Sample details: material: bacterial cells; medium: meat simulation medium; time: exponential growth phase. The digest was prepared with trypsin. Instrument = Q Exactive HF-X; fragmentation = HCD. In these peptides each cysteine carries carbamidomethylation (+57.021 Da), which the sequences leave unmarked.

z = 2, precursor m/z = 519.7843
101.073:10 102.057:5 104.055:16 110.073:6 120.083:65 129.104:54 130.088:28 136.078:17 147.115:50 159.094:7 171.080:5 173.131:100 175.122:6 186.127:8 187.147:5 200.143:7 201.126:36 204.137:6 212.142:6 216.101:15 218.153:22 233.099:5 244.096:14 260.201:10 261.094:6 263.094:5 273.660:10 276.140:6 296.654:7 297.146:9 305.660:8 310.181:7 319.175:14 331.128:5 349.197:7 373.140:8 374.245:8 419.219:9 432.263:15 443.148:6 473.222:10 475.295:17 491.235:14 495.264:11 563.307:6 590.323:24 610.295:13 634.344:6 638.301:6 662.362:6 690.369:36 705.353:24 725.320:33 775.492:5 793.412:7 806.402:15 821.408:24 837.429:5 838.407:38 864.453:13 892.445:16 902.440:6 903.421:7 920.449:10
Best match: GRFVTEMAK [probable, 90%]
Formula: C45H75N13O13S
Precursor mass error: +20.4 ppm
Intensity explained: 39%
Bonds covered: 3 of 8
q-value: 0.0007
Labelled peaks:
  147.115 y1 +K
  218.153 y2 +A
  349.197 y3 +M
  690.369 b6
  821.408 b7 +M
  892.445 b8 +A
  129.104 y1-H2O
  130.088 y1-NH3
  200.143 y2-H2O
  201.126 y2-NH3
  793.412 a7
  864.453 a8
  102.057 imm. E
  104.055 imm. M
  120.083 imm. F
Likely co-fragmented peptide: M[Oxidation]KNTFNTDDTNLK, charge 3, m/z 519.92; its peaks: y2 260.201, b2 276.140, y3 374.245, y4 475.295, b4 491.235, y5 590.323, b5 638.301, y6 705.353, y7 806.402, y8 920.449